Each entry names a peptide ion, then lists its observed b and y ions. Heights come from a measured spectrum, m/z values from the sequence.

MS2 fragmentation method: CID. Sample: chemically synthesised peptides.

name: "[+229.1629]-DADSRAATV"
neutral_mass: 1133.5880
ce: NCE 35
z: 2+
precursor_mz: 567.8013
mz: [790.41, 719.37, 618.29, 604.34, 531.26, 509.26, 458.74, 423.22, 416.23, 387.70, 345.20, 219.13]
intensity: [8, 1, 1, 93, 100, 11, 6, 2, 3, 7, 9, 1]
label: ["y8", "y7", "b4", "y6", "b3", "b8^2+", "b7^2+", "b6^2+", "b2", "b5^2+", "b1", "y2"]

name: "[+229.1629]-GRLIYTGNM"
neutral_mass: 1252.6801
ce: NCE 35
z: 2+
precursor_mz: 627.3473
mz: [1104.64, 990.59, 933.57, 832.52, 669.46, 585.23, 556.38, 552.82, 495.80, 467.29, 443.29, 422.17, 416.77, 335.23, 321.12, 264.10]
intensity: [4, 11, 4, 11, 13, 13, 7, 100, 22, 11, 7, 7, 11, 4, 4, 4]
label: ["b8", "b7", "b6", "b5", "b4", "y5", "b3", "b8^2+", "b7^2+", "b6^2+", "b2", "y4", "b5^2+", "b4^2+", "y3", "y2"]

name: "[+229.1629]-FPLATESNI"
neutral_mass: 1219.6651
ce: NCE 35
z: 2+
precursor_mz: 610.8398
mz: [1089.58, 975.53, 888.50, 844.44, 759.46, 658.41, 634.30, 587.38, 563.27, 474.29, 462.22, 377.24, 333.18, 246.14]
intensity: [21, 75, 93, 43, 89, 93, 21, 100, 82, 21, 32, 61, 29, 14]
label: ["b8", "b7", "b6", "y8", "b5", "b4", "y6", "b3", "y5", "b2", "y4", "b1", "y3", "y2"]

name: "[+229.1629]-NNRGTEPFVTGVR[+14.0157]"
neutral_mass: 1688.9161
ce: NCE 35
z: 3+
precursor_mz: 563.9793
mz: [1402.73, 1145.59, 1076.57, 1019.55, 918.50, 901.47, 789.46, 772.43, 751.40, 701.87, 692.41, 673.86, 673.36, 671.38, 622.83, 616.84, 614.36, 573.30, 545.34, 538.79, 510.28, 499.76, 459.76, 458.26, 451.24, 446.27, 395.23, 386.72, 345.22, 344.21, 336.19, 307.68, 189.13]
intensity: [1, 1, 7, 1, 4, 6, 88, 4, 57, 81, 19, 13, 8, 3, 25, 1, 3, 22, 47, 3, 2, 8, 2, 6, 100, 21, 11, 14, 10, 7, 3, 13, 11]
label: ["b11", "b8", "y10", "y9", "y8", "b6", "y7", "b5", "b12^2+", "b11^2+", "y6", "y12^2+", "b10^2+", "b4", "b9^2+", "y11^2+", "b3", "b8^2+", "y5", "y10^2+", "y9^2+", "b7^2+", "y8^2+", "b2", "b6^2+", "y4", "y7^2+", "b5^2+", "y3", "b1", "b4^2+", "b3^2+", "y1"]

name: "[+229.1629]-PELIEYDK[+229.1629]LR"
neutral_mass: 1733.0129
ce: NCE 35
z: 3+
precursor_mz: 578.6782
mz: [1165.68, 1089.57, 1052.59, 974.54, 923.55, 811.48, 780.46, 760.49, 723.92, 704.41, 682.43, 645.46, 639.88, 583.34, 526.80, 462.28, 456.27, 380.75, 323.23, 288.20, 175.12]
intensity: [2, 27, 4, 3, 4, 45, 61, 3, 48, 4, 19, 10, 33, 1, 5, 100, 21, 5, 72, 2, 8]
label: ["y7", "b7", "y6", "b6", "y5", "b5", "b9^2+", "y4", "b8^2+", "y9^2+", "b4", "y3", "y8^2+", "y7^2+", "y6^2+", "y5^2+", "b2", "y4^2+", "y3^2+", "y2", "y1"]

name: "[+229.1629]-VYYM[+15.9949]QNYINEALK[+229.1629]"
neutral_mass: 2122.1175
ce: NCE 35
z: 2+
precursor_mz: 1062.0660
mz: [1794.89, 1747.86, 1634.77, 1631.83, 1563.74, 1468.77, 1434.69, 1321.73, 1320.65, 1207.57, 1193.67, 1079.63, 1044.50, 930.46, 916.57, 897.95, 816.42, 803.48, 802.40, 734.89, 689.44, 661.37, 655.37, 560.40, 492.30, 489.36, 376.28, 329.24]
intensity: [30, 34, 18, 21, 33, 19, 9, 49, 35, 29, 43, 33, 83, 27, 68, 8, 5, 100, 37, 18, 30, 1, 48, 49, 43, 36, 66, 34]
label: ["y12", "b12", "b11", "y11", "b10", "y10", "b9", "y9", "b8", "b7", "y8", "y7", "b6", "b5", "y6", "y12^2+", "y11^2+", "y5", "b4", "y10^2+", "y4", "y9^2+", "b3", "y3", "b2", "y2", "y1", "b1"]

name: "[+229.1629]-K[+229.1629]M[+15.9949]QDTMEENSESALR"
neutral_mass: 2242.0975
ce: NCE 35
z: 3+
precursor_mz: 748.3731
mz: [1266.56, 1034.47, 905.43, 899.42, 776.39, 734.46, 669.84, 489.28, 446.27]
intensity: [100, 67, 33, 33, 33, 33, 67, 67, 67]
label: ["y11", "y9", "y8", "b11^2+", "y7", "b2", "b7^2+", "b4^2+", "y4"]

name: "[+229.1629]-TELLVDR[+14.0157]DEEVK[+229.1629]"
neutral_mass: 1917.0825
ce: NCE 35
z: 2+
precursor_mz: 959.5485
mz: [1587.88, 1542.82, 1458.84, 1443.75, 1345.75, 1314.71, 1232.67, 1185.67, 1133.60, 1070.64, 1018.57, 900.52, 848.46, 794.44, 785.50, 771.91, 733.43, 729.92, 722.38, 686.43, 673.38, 657.86, 604.39, 593.34, 573.34, 567.30, 509.79, 475.34, 460.26, 376.28, 331.22]
intensity: [2, 17, 6, 25, 4, 16, 5, 53, 10, 6, 85, 100, 19, 2, 18, 10, 64, 38, 15, 21, 3, 3, 21, 5, 19, 1, 34, 30, 17, 24, 3]
label: ["y11", "b11", "y10", "b10", "y9", "b9", "y8", "b8", "y7", "b7", "y6", "b6", "y5", "y11^2+", "b5", "b11^2+", "y4", "y10^2+", "b10^2+", "b4", "y9^2+", "b9^2+", "y3", "b8^2+", "b3", "y7^2+", "y6^2+", "y2", "b2", "y1", "b1"]